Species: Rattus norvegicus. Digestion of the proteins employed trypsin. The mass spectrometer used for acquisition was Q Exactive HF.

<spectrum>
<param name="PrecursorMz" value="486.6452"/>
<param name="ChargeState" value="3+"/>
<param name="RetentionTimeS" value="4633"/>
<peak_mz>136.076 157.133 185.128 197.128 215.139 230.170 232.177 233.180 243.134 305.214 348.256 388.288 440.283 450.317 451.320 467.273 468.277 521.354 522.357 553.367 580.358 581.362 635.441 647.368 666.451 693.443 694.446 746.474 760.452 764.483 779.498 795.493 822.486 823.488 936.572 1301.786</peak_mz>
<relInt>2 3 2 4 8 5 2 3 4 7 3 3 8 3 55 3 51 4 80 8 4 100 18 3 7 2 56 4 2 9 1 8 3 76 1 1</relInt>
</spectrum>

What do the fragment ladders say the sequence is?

Precursor record: m/z 486.6452 | charge 3+ | neutral mass 1456.914 Da.

y ladder as read from the C-terminus, with water plus a proton (19.018) as the base:
y1 451.320: +432.302 = K(+304.21)
y2 522.357: +71.037 = A
y3 635.441: +113.084 = L/I
y4 764.483: +129.042 = E
The gap from the last y ion to the whole peptide (MH+) is 693.44, which corresponds to unidentified residues

The b ladder begins at 1.007 (a proton) and is read from the N-terminus:
b1 468.277: +467.270 = Y with the terminal +304.21
b2 581.362: +113.085 = L/I
b3 694.446: +113.084 = L/I
b4 823.488: +129.042 = E
b5 936.572: +113.084 = L/I
MH+ minus water minus the last b ion: 503.34 = a gap that fits A + K(+304.21) (order open)

Matched to (+304.21)-YLIEIAK(+304.21), 1456.915 Da calc. The masses do not tell L from I, so that choice is not read from the ladders.

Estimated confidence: 99%
Peak assignments:
b2 581.362
y2 522.357
b4 823.488
b3 694.446
y1 451.320
b1 468.277
y3 635.441
y4 764.483
internal-IE-CO 215.139
a1 440.283
a2 553.367
a4 795.493
a3 666.451
intact tag 305.214
y4-H2O 746.474
internal-IE 243.134
internal-IA-CO 157.133
imm. Y 136.076
internal-IA 185.128
b5 936.572